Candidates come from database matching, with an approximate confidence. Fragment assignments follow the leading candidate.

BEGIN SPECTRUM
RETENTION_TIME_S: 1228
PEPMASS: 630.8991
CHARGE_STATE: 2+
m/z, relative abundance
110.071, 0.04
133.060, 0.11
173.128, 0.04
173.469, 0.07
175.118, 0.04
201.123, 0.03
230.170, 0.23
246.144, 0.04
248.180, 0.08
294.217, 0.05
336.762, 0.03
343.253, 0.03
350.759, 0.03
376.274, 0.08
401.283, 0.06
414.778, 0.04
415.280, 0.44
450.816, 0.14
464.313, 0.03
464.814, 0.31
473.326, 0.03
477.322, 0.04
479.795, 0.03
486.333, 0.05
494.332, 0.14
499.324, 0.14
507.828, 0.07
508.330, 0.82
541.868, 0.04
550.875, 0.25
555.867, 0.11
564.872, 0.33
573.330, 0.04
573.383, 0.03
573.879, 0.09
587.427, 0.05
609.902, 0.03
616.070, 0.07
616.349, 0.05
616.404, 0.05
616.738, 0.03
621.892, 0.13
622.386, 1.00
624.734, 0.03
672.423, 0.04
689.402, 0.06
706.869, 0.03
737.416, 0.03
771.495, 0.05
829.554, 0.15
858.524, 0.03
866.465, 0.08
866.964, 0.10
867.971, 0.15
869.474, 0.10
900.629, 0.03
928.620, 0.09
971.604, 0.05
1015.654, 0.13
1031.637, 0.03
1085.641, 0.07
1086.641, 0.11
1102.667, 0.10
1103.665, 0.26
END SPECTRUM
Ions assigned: 133.060: y1 | 173.128: int(SL-CO) | 201.123: int(SL) | 230.170: tag ion | 246.144: y2 | 464.814: b4 2+ | 499.324: b5-H2O 2+ | 508.330: b5 2+ | 555.867: b6-H2O 2+ | 564.872: b6 2+ | 587.427: b1 | 621.892: precursor-H2O 2+ | 622.386: precursor-NH3 2+ | 829.554: b3 | 900.629: a4 | 928.620: b4 | 1015.654: b5
First choice: (+229.16)-K(+229.16)LEVSLN (prob. 95%)
Monoisotopic mass: 1259.7855 Da
Precursor mass error: -1.5 ppm
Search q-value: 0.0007
Protein match: alcohol O-acetyltransferase (CTHT_0066490, G0SGI9)
Precursor neutral mass: 1259.784 Da
Residues the ladder does not order: L2-E3

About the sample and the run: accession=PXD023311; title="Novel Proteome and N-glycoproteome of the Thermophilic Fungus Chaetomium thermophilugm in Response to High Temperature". Organism(s): Thermochaetoides thermophila. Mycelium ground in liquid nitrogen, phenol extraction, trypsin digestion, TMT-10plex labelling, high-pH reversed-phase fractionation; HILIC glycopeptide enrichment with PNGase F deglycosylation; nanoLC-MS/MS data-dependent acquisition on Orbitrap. Experimental condition: strain: CGMCC 3.17990; material: mycelium; medium: CCM medium; time: 3 days growth; temperature: 30, 50 and 55 °C mixed in one TMT set; fraction: 10. The protein sample was treated with trypsin for digestion. Run on Q Exactive Plus, fragmented with HCD.